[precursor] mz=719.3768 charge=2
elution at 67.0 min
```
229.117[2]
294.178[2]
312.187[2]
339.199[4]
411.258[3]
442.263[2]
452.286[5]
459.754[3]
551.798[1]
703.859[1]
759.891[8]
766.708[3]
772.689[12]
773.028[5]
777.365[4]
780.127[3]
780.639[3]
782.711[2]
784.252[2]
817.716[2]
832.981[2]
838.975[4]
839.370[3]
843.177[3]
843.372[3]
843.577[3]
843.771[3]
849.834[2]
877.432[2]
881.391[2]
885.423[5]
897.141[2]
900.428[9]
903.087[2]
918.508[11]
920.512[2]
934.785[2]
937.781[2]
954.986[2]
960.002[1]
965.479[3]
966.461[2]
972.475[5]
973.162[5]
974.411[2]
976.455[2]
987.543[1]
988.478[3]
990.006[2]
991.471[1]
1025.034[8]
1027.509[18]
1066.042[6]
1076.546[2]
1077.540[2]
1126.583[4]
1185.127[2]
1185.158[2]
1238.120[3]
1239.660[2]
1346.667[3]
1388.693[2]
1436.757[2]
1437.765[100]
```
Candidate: TPLVFGLGETEFK (probable, 90%)
Modifications: none
Calculated mass: 1436.7551 Da
Precursor mass error: -11.2 ppm
Backbone bonds with an ion: 4 of 12
Observed mass: 1436.739 Da
Residues whose order the peaks leave open: T1-P2, F5-E11, F12-K13
Peak annotations: 294.178: y2, 312.187: b3, 411.258: b4, 1027.509: y9, 1126.583: y10, 1239.660: y11, 1437.765: prec

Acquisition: The analysed material came from Cuniculiplasma divulgatum. The study asks how the acidophilic archaeon Cuniculiplasma divulgatum responds to a short cold shock. Triplicate exponential cultures grown at 37 °C were split; one half was placed at 0 °C for 3 h while the other half stayed at 37 °C, and intracellular proteomes were compared by label-free quantification. The sample: strain: S5 (JCM 30642T); material: cells; medium: modified DSMZ medium 88. Peptides were generated by digestion with trypsin.